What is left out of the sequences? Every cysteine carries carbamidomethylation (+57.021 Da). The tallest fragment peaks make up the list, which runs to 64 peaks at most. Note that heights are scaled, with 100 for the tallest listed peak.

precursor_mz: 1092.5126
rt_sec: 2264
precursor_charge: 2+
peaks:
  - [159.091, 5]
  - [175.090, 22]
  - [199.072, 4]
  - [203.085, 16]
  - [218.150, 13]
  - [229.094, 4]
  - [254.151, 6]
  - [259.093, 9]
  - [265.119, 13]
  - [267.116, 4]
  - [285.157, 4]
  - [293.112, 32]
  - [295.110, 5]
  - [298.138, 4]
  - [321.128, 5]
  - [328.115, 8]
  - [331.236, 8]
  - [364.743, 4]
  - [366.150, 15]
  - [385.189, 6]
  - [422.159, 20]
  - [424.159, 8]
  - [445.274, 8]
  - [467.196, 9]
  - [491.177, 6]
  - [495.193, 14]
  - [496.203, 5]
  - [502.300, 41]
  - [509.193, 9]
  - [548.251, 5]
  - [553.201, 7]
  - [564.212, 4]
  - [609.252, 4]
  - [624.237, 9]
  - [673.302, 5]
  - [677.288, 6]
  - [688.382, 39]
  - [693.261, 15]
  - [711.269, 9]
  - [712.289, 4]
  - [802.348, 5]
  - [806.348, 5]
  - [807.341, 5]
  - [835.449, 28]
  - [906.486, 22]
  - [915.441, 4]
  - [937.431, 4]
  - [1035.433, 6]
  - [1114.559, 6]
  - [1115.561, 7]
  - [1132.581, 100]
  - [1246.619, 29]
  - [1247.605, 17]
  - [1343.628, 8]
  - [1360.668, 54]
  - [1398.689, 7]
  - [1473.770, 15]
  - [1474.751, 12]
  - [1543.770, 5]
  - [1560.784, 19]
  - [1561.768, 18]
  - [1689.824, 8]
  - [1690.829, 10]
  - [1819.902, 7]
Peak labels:
218.150  y(2)
331.236  y(3)
445.274  y(4)
502.300  y(5)
688.382  y(6)
835.449  y(7)
906.486  y(8)
1132.581  y(10)
1246.619  y(11)
1360.668  y(12)
1560.784  y(14)
1689.824  y(15)
203.085  b(2)
366.150  b(3)
495.193  b(4)
624.237  b(5)
711.269  b(6)
1114.559  y(10)-18
1115.561  y(10)-17
1343.628  y(12)-17
1543.770  y(14)-17
693.261  b(6)-18
806.348  b(7)-18
175.090  a(2)
467.196  a(4)
229.094  NN internal
259.093  EE internal
265.119  YE-28 internal
267.116  MY-28 internal
285.157  GNL internal
293.112  YE internal
295.110  MY internal
298.138  PEA internal
422.159  YEE internal
509.193  YEES internal
553.201  MYEE internal
159.091  W immonium
1690.829  y(15) isotope
Best hit: AMYEESINNPEAFWGNLAK, confident
Modified residues: none
Calculated mass: 2182.9994 Da
Intensity explained: 78%
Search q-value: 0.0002
Residues whose order the peaks leave open: A1-M2, P10-E11, A18-K19

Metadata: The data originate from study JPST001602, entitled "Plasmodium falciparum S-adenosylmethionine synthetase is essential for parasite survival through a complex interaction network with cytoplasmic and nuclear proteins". The sample: organism: Plasmodium falciparum; strain: NF54; extract: streptavidin pull-down of biotinylated proteins; method: nanoLC-MS/MS Orbitrap Exploris 480 DDA positive mode. Digested with trypsin. These are HCD spectra.